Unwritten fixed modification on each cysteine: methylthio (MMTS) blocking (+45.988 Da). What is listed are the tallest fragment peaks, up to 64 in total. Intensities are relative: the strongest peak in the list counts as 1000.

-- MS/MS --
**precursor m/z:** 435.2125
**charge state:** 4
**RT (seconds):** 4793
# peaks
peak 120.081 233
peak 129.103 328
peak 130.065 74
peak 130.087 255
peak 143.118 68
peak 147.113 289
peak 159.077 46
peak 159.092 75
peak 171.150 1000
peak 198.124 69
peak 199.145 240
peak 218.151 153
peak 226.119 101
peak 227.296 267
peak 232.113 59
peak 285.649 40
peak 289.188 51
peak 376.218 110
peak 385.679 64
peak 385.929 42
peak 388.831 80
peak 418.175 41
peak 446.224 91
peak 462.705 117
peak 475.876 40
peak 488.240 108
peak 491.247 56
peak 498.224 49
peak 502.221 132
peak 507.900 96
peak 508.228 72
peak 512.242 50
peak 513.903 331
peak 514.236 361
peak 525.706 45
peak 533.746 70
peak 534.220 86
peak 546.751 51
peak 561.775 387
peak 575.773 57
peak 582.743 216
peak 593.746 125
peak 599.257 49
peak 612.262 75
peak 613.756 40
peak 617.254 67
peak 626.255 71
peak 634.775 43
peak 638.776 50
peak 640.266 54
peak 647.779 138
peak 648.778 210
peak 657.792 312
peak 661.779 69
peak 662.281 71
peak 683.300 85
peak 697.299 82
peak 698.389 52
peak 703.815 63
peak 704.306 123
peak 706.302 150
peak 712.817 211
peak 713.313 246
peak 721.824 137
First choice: VVPQAGQVWFPDSAAK plus a calcium ion in place of two protons (+37.947 Da), site not determined, fairly confident, 90%
Precursor neutral mass: 1736.821 Da
Fragment ions: y1+ 147.11, y2+ 218.15, y3+ 289.19, y4+ 376.22, y12++ 657.79, y13++ 721.82, y14++++ 385.68, b2+ 199.15, y1-H2O+ 129.10, y1-NH3+ 130.09, y11-NH3++ 613.76, y13-H2O++ 712.82, y13-NH3++ 713.31, a2+ 171.15, internal-SA 159.08, internal-PQ-CO 198.12, internal-PQ 226.12, F immonium 120.08, W immonium 159.09, y14++++ iso1 385.93

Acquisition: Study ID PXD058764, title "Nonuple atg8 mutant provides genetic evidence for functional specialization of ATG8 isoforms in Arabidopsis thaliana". Source species: Arabidopsis thaliana. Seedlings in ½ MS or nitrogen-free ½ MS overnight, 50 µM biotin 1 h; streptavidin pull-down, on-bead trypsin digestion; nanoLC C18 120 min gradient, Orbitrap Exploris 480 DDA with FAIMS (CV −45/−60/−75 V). Recorded for this sample: strain: Col-0; material: seedlings, 7-day-old; extract: streptavidin pull-down of biotinylated proteins, on-bead trypsin digest. Digest: trypsin. Mass spectrometer Orbitrap Exploris 480, fragmentation HCD.